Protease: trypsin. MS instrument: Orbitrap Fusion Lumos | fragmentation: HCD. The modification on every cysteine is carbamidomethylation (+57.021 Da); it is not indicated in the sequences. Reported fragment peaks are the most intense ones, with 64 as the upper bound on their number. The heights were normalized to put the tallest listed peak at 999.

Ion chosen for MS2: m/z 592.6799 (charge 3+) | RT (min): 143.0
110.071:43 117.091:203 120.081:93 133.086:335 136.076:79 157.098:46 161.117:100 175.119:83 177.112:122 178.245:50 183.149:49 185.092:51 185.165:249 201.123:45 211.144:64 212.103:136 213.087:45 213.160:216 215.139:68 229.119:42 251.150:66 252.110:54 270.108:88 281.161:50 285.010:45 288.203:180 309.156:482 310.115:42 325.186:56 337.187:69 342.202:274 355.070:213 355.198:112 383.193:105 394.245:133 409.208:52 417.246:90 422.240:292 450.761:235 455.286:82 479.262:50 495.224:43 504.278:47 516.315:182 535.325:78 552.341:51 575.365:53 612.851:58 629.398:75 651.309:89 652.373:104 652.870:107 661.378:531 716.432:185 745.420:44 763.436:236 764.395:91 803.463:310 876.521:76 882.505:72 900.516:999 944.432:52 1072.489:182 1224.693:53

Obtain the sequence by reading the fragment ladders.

From precursor m/z 592.6799 and charge 3+, the neutral mass comes to 1775.018 Da.

The y-ion series, read from the C-terminus, with a start of 19.018 (water plus a proton):
y1 175.119: +156.101 = R
y2 288.203: +113.084 = L/I
y3 417.246: +129.043 = E
y4 516.315: +99.069 = V
y5 629.398: +113.083 = L/I
y6 716.432: +87.034 = S
y7 803.463: +87.031 = S
y8 900.516: +97.053 = P
y(n) 1224.693: +324.177 = a stretch that the mass alone does not identify
Step from the last y ion to MH+: 551.33 = a stretch that the mass alone does not identify

b ions, from the N-terminus, starting at a proton (1.007):
b2 213.160: +212.153 = a gap that fits L/I + V (order open)
b3 342.202: +129.042 = E
b4 455.286: +113.084 = L/I
b5 552.341: +97.055 = P
b7 763.436: +211.095 = a gap that fits N + P (order open)
b8 876.521: +113.085 = L/I

Putting the steps together: {212.153}ELP{211.095}LPSSLVELR. This is not a full sequence. Leu and Ile weigh the same, so both are written L.

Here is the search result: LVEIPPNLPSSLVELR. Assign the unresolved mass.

The gap of 212.153 is LV, calculated 212.152.
The gap of 211.095 is PN, calculated 211.096.
Calculated mass 1775.019 Da; observed 1775.018 Da.

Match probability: 0.99
Assigned peaks: 900.516 -> y8+, 661.378 -> y12++, 309.156 -> int. PPN, 803.463 -> y7+, 422.240 -> int. IPPN, 342.202 -> b3+, 185.165 -> a2+, 763.436 -> b7+, 450.761 -> y8++, 213.160 -> b2+, 716.432 -> y6+, 516.315 -> y4+, 288.203 -> y2+, 212.103 -> int. PN, 652.870 -> y12-NH3++, 652.373 -> y12-H2O++, 417.246 -> y3+, 175.119 -> y1+, 455.286 -> b4+, 876.521 -> b8+, 629.398 -> y5+, 882.505 -> y8-H2O+, 211.144 -> int. IP, 612.851 -> y11++, 325.186 -> int. PNL, 1224.693 -> y11+, 185.092 -> int. PS, 552.341 -> b5+, 183.149 -> int. IP-CO, 157.098 -> int. PS-CO, 201.123 -> int. SL, 745.420 -> b7-H2O+, 229.119 -> int. VE